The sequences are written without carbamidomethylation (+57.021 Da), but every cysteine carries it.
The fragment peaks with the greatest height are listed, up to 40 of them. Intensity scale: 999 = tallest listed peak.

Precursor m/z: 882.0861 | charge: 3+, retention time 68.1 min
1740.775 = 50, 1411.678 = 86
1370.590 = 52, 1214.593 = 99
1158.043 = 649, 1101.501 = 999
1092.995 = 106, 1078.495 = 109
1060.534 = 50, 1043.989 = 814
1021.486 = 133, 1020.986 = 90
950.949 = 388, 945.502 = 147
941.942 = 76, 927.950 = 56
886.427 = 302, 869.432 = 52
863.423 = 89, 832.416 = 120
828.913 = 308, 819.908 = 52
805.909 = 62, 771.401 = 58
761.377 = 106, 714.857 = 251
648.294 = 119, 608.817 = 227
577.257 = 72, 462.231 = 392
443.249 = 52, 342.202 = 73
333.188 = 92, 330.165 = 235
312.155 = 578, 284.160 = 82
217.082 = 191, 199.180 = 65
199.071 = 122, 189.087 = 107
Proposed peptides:
- DTILDWEDS[Formyl]LPDRDLALADEASR (prob. 90%)
Modifications: formylation on S9
Cleavages seen: 18 of 22
Protein match: NAD-dependent protein deacylase sirtuin-6 (SIRT6, Q8N6T7)
Precursor neutral mass: 2643.236 Da
Residues whose order the peaks leave open: D1-T2, P11-D12, A21-R23
What each peak is: 189.087 a2 | 199.071 b2-H2O | 217.082 b2 | 312.155 b3-H2O | 330.165 b3 | 333.188 y3 | 342.202 internal ILD | 443.249 b4 | 462.231 y4 | 577.257 y5 | 608.817 y11²⁺ | 648.294 y6 | 714.857 y13²⁺ | 761.377 y7 | 771.401 y14²⁺ | 819.908 y15-H2O²⁺ | 828.913 y15²⁺ | 832.416 y8 | 886.427 y16²⁺ | 941.942 y17-H2O²⁺ | 945.502 y9 | 950.949 y17²⁺ | 1043.989 y18²⁺ | 1060.534 y10 | 1092.995 y19-NH3²⁺ | 1101.501 y19²⁺ | 1158.043 y20²⁺ | 1214.593 y21²⁺ | 1411.678 y13-NH3

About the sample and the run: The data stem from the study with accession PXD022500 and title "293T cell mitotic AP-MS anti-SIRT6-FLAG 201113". Organism: Homo sapiens. Conditions of this sample: strain: HEK293T; material: cells; treatment: paclitaxel (mitotic arrest); time: mitosis; medium: DMEM with 10% fetal bovine serum; extract: anti-FLAG immunoprecipitation, in-gel digest. Protease used: trypsin. Tandem mass spectra were obtained on Q Exactive HF by means of HCD fragmentation.